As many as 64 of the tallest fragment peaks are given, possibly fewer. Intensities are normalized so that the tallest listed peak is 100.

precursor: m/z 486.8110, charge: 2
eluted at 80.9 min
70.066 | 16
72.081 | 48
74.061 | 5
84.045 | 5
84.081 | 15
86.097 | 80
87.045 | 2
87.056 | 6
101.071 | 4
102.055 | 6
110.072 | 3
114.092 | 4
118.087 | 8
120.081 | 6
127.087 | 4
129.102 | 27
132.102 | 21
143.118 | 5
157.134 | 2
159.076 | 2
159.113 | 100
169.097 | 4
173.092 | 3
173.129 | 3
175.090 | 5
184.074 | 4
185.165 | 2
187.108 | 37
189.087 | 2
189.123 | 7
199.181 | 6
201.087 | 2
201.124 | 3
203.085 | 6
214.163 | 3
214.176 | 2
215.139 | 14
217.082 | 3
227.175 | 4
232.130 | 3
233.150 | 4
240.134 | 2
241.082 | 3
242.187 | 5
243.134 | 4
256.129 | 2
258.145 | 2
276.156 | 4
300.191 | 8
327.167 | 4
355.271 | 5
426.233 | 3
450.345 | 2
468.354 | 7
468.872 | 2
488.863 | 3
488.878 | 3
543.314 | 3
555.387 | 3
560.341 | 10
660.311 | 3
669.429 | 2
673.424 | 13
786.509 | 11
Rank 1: SVILKLSNV
Match probability: 99%
PTMs: none
Elemental formula: C44H81N11O13
Calculated mass: 971.6015 Da
Error: +6.1 ppm
Neutral mass: 971.607 Da
Residues whose order the peaks leave open: S1-V2, K5-S7
Fragment annotation:
70.066 | 16 <unknown>
72.081 | 48 <immonium V>
74.061 | 5 <unknown>
84.045 | 5 <unknown>
84.081 | 15 <immonium K-NH3>
86.097 | 80 <immonium L/I>
87.045 | 2 <unknown>
87.056 | 6 <immonium N>
101.071 | 4 <unknown>
102.055 | 6 <unknown>
110.072 | 3 <unknown>
114.092 | 4 <unknown>
118.087 | 8 <y1>
120.081 | 6 <unknown>
127.087 | 4 <unknown>
129.102 | 27 <unknown>
132.102 | 21 <unknown>
143.118 | 5 <unknown>
157.134 | 2 <unknown>
159.076 | 2 <unknown>
159.113 | 100 <a2>
169.097 | 4 <b2-H2O>
173.092 | 3 <unknown>
173.129 | 3 <internal-LS-CO>
175.090 | 5 <unknown>
184.074 | 4 <unknown>
185.165 | 2 <unknown>
187.108 | 37 <b2>
189.087 | 2 <unknown>
189.123 | 7 <unknown>
199.181 | 6 <internal-IL-CO>
201.087 | 2 <unknown>
201.124 | 3 <internal-LS>
203.085 | 6 <unknown>
214.163 | 3 <unknown>
214.176 | 2 <unknown>
215.139 | 14 <unknown>
217.082 | 3 <unknown>
227.175 | 4 <internal-IL>
232.130 | 3 <y2>
233.150 | 4 <unknown>
240.134 | 2 <unknown>
241.082 | 3 <unknown>
242.187 | 5 <internal-LK>
243.134 | 4 <unknown>
256.129 | 2 <unknown>
258.145 | 2 <unknown>
276.156 | 4 <unknown>
300.191 | 8 <b3>
327.167 | 4 <unknown>
355.271 | 5 <internal-ILK>
426.233 | 3 <unknown>
450.345 | 2 <unknown>
468.354 | 7 <internal-ILKL>
468.872 | 2 <unknown>
488.863 | 3 <unknown>
488.878 | 3 <unknown>
543.314 | 3 <y5-NH3>
555.387 | 3 <unknown>
560.341 | 10 <y5>
660.311 | 3 <unknown>
669.429 | 2 <unknown>
673.424 | 13 <y6>
786.509 | 11 <y7>

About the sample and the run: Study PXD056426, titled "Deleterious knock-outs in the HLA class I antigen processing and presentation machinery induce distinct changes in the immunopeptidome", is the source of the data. Source species: Homo sapiens. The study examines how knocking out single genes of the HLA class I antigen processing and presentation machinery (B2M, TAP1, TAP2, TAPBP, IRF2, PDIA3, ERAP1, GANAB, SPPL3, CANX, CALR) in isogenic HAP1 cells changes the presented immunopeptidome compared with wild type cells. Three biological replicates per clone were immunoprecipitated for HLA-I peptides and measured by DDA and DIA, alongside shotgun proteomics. Experimental condition: strain: HAP1; material: cultured cells; extract: HLA class I immunopeptides (W6/32 immunoprecipitation). The peptides were not produced by a protease digestion step. The fragmentation method was HCD, and the measurements were made on Q Exactive HF.